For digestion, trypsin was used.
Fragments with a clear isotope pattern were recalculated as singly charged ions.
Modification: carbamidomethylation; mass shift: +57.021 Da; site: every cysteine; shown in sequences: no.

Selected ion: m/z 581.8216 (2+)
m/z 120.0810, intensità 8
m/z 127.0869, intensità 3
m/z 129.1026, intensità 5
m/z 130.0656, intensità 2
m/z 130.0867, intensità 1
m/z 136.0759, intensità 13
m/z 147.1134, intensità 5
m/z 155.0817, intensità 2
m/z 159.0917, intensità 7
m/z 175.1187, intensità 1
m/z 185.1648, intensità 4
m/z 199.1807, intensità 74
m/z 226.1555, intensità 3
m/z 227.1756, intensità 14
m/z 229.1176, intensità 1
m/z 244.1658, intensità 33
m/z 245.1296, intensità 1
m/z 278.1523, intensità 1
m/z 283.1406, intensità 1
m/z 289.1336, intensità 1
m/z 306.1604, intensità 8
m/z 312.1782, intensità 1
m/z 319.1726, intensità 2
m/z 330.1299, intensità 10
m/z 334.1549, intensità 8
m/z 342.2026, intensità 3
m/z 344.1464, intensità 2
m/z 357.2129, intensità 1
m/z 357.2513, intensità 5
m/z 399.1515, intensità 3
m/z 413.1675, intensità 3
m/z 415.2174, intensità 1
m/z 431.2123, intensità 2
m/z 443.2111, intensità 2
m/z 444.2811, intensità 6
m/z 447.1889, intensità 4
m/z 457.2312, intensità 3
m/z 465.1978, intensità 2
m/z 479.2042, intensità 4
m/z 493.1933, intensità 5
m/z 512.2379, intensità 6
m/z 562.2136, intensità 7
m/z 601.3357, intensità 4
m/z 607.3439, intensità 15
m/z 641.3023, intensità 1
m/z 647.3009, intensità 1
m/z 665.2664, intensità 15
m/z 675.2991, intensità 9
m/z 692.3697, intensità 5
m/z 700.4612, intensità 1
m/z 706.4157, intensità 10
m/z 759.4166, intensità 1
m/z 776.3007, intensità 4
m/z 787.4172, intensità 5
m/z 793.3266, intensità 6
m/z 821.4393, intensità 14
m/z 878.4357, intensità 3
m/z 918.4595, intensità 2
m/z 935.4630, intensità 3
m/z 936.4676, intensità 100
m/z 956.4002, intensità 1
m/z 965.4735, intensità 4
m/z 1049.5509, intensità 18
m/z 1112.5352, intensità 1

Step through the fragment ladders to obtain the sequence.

A precursor at m/z 581.8216 with charge 2+ means a neutral mass of 1161.629 Da.

The y series is read from the C-terminus and starts from water plus a proton (19.018):
y1 147.1134: +128.0956 = K
y2 244.1658: +97.0524 = P
y3 357.2513: +113.0855 = L/I
y4 444.2811: +87.0298 = S
y5 607.3439: +163.0628 = Y
y6 706.4157: +99.0718 = V
y7 821.4393: +115.0236 = maybe D
y8 936.4676: +115.0283 = D
y9 1049.5509: +113.0833 = L/I
Taking the last y ion from MH+ leaves 113.09 = L/I

b ladder, starting at 1.007 for a proton, read from the N-terminus:
b2 227.1756: +226.1683 = maybe L/I + L/I
b3 342.2026: +115.0270 = D
b4 457.2312: +115.0286 = maybe D

Sequence with mass gaps: LLD{115.0286}VYSLPK. Each L may be isoleucine.

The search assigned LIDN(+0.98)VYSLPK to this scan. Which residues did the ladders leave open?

The gap of 115.0286 is N(+0.98), calculated 115.027.
The peptide's calculated mass is 1161.628 Da.

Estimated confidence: 0.99
Ion assignments:
m/z 936.4676: y8
m/z 199.1807: a2
m/z 244.1658: y2
m/z 1049.5509: y9
m/z 607.3439: y5
m/z 227.1756: b2
m/z 821.4393: y7
m/z 136.0759: imm Y
m/z 330.1299: internal-DN(+0.98)V
m/z 706.4157: y6
m/z 444.2811: y4
m/z 357.2513: y3
m/z 493.1933: internal-DN(+0.98)VY
m/z 129.1026: y1-H2O
m/z 147.1134: y1
m/z 226.1555: y2-H2O
m/z 342.2026: b3
m/z 457.2312: b4
m/z 443.2111: internal-IDN(+0.98)V
m/z 344.1464: internal-IDN(+0.98)
m/z 465.1978: internal-N(+0.98)VYS
m/z 918.4595: y8-H2O
m/z 229.1176: internal-ID
m/z 130.0867: y1-NH3